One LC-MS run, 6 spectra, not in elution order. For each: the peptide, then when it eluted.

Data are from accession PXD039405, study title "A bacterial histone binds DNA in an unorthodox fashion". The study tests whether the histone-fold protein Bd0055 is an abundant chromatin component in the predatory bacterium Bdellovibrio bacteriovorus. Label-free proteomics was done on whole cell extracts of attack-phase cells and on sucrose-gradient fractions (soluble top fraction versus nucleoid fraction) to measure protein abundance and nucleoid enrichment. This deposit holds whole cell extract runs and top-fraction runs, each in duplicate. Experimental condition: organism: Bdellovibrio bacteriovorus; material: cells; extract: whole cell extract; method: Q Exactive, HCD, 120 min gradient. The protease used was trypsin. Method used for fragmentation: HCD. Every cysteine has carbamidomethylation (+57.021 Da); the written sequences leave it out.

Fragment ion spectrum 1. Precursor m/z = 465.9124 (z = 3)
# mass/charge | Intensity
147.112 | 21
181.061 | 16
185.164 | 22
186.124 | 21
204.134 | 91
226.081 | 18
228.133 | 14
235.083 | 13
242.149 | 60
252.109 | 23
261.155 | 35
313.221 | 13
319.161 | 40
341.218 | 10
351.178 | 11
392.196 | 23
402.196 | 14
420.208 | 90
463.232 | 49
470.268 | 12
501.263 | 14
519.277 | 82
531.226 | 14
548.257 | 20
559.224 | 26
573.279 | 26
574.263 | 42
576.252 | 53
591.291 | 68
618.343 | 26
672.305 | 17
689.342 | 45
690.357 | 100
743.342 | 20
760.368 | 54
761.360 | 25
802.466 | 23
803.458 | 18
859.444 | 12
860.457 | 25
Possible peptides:
1. ENVNHLAVVTDGK (99%)
Interpreted peaks:
  147.112 y1+
  186.124 y2-H2O+
  204.134 y2+
  226.081 b2-H2O+
  252.109 int(NH)
  319.161 y3+
  351.178 int(VNH)
  402.196 y4-H2O+
  420.208 y4+
  470.268 y9++
  501.263 y5-H2O+
  519.277 y5+
  576.252 b5-H2O+
  618.343 y6+
  689.342 b6-H2O+
  760.368 b7-H2O+
  761.360 b7-NH3+
  802.466 y8+
  859.444 b8-H2O+
Probable co-eluting peptide: AGLVQAMNK/2 at m/z 466.26, with b3+ 242.149, y2+ 261.155, b4+ 341.218, y3+ 392.196, y4+ 463.232, y5+ 591.291, y6+ 690.357
RT (min): 56.1

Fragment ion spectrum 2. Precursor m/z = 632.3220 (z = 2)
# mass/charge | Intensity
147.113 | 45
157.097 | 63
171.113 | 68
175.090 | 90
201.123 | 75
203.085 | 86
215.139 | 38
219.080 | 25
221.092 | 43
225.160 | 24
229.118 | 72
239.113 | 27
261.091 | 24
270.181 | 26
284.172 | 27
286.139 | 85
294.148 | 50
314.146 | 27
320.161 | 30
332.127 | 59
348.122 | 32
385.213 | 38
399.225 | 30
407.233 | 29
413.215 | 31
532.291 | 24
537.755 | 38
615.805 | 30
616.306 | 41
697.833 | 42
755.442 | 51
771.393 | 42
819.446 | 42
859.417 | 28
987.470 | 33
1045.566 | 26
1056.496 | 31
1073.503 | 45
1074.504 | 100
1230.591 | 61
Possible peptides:
1. AMEINAQVIM[Oxidation]K (90%)
Interpreted peaks:
  147.113 y1+
  175.090 a2+
  203.085 b2+
  294.148 y2+
  314.146 int(NAQ)
  332.127 b3+
  407.233 y3+
  413.215 int(NAQV)
  755.442 y7-CH4SO+
  819.446 y7+
RT (min): 80.3

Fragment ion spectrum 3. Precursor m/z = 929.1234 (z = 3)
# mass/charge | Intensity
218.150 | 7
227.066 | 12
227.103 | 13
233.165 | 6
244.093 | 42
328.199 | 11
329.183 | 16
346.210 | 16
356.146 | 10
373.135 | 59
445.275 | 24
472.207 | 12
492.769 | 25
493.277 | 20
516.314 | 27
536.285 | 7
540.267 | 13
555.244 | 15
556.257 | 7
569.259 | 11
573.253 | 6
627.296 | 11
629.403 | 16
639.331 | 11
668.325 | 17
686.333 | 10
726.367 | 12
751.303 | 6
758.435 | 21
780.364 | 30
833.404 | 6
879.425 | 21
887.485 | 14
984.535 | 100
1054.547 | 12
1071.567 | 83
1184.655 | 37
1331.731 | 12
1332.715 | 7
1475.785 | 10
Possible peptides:
1. DQEVTLFGFASDGSFLSPEELAVQAK (99%)
Interpreted peaks:
  218.150 y2+
  227.066 b2-NH3+
  227.103 int(PE)
  244.093 b2+
  328.199 y3-H2O+
  329.183 y3-NH3+
  346.210 y3+
  356.146 int(PEE)
  373.135 b3+
  445.275 y4+
  472.207 b4+
  492.769 y9++
  516.314 y5+
  536.285 y10++
  540.267 int(PEELA)
  555.244 b5-H2O+
  573.253 b5+
  629.403 y6+
  639.331 int(PEELAV)
  668.325 b6-H2O+
  686.333 b6+
  758.435 y7+
  833.404 b7+
  887.485 y8+
  984.535 y9+
  1054.547 y10-NH3+
  1071.567 y10+
  1184.655 y11+
  1331.731 y12+
  1475.785 y14+
RT (min): 143.0

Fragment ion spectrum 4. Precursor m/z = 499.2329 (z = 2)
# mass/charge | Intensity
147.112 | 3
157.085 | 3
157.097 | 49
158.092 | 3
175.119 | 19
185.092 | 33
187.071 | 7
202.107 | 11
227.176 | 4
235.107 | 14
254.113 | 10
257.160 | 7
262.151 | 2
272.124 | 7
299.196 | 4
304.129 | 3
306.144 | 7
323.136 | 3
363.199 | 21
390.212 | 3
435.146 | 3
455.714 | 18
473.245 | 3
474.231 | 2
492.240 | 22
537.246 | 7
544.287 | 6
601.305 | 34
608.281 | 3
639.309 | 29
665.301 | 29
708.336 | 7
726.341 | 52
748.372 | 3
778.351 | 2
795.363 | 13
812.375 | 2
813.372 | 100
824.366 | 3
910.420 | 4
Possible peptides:
1. SPSSFETSR (99%)
Interpreted peaks:
  157.097 a2+
  158.092 y1-NH3+
  175.119 y1+
  185.092 b2+
  235.107 int(SF)
  254.113 b3-H2O+
  262.151 y2+
  272.124 b3+
  363.199 y3+
  455.714 y8++
  474.231 y4-H2O+
  492.240 y4+
  639.309 y5+
  708.336 y6-H2O+
  726.341 y6+
  795.363 y7-H2O+
  813.372 y7+
  910.420 y8+
RT (min): 43.4

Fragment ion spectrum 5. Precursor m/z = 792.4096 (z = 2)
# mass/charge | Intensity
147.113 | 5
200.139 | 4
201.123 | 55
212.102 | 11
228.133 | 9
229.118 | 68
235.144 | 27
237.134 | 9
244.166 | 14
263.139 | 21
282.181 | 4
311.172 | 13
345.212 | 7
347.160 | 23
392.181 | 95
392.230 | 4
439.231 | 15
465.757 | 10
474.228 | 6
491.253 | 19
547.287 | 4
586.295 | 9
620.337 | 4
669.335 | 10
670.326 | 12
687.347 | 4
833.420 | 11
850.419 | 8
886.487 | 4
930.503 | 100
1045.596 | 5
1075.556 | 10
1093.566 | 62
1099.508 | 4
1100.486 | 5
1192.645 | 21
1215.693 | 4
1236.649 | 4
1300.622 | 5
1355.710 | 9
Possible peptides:
1. DIYVYPNVQFTPK (99%)
Interpreted peaks:
  147.113 y1+
  200.139 int(VQ-CO)
  201.123 a2+
  212.102 int(PN)
  228.133 int(VQ)
  229.118 b2+
  235.144 int(YV-CO)
  244.166 y2+
  263.139 int(YV)
  311.172 int(PNV)
  345.212 y3+
  392.181 b3+
  439.231 int(PNVQ)
  465.757 y8++
  491.253 b4+
  547.287 y9++
  586.295 int(PNVQF)
  620.337 y5+
  687.347 int(PNVQFT)
  930.503 y8+
  1075.556 y9-H2O+
  1093.566 y9+
  1192.645 y10+
  1355.710 y11+
RT (min): 123.0

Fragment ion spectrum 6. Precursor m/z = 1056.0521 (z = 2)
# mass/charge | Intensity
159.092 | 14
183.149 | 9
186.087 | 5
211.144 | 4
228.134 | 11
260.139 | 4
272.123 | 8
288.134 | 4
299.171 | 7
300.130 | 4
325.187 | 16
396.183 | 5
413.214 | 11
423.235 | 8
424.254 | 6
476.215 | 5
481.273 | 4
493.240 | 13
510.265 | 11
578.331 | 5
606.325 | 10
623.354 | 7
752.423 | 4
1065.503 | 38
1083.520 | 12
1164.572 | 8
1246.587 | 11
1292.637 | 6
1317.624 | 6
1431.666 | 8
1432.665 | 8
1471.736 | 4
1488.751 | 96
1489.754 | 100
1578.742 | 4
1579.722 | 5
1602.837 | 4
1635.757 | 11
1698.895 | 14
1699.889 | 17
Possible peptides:
1. LNANPIPVQVPIGMEDTFR (99%)
Interpreted peaks:
  183.149 int(PI-CO)
  186.087 int(NA)
  211.144 int(PI)
  228.134 b2+
  299.171 b3+
  300.130 int(NAN)
  325.187 int(NPI)
  413.214 b4+
  423.235 y3+
  424.254 int(PVQV)
  493.240 b5-NH3+
  510.265 b5+
  606.325 b6-NH3+
  623.354 b6+
  1065.503 y9+
  1164.572 y10+
  1292.637 y11+
  1471.736 y13-NH3+
  1488.751 y13+
  1489.754 y13+ M+1
  1698.895 y15+
  1699.889 y15+ M+1
Probable co-eluting peptide: STTWGFNAYSDEYTDLIK/2 at m/z 1055.99, with b4+ 476.215, y6+ 752.423, y9+ 1083.520, y10+ 1246.587, y11+ 1317.624, y12+ 1431.666, y13+ 1578.742, y14+ 1635.757
RT (min): 128.4